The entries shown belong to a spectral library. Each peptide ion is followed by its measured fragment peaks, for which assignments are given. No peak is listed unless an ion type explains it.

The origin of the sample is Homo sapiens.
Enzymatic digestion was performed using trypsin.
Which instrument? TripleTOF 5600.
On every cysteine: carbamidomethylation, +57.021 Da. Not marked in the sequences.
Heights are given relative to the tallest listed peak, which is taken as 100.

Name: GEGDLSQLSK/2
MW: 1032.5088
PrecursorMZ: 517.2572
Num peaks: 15
84.082 12 immonium K-NH3
86.096 43 immonium L/I
147.115 12 y(1)
187.068 41 b(2)
234.147 16 y(2)
244.094 16 b(3)
347.228 14 y(3)
475.280 16 y(4)
508.253 45 precursor-H2O 2+
541.218 11 b(6)-H2O
562.327 18 y(5)
675.401 28 y(6)
790.436 12 y(7)
830.424 18 y(8)-NH3
847.447 100 y(8)
ID confidence: 99%

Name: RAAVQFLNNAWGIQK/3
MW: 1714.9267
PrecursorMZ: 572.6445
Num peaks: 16
120.079 48 immonium F
258.142 23 y(2)-NH3
299.172 24 int(AVQ)
315.142 20 int(AWG)
398.247 48 b(4)
442.239 25 b(8)-NH3 2+
445.278 76 y(4)
526.311 75 b(5)
631.356 43 y(5)
645.384 36 a(6)
673.380 63 b(6)
786.458 30 b(7)
816.424 24 y(7)
913.445 25 y(8)-NH3
930.478 100 y(8)
1085.588 24 b(10)
ID confidence: 99%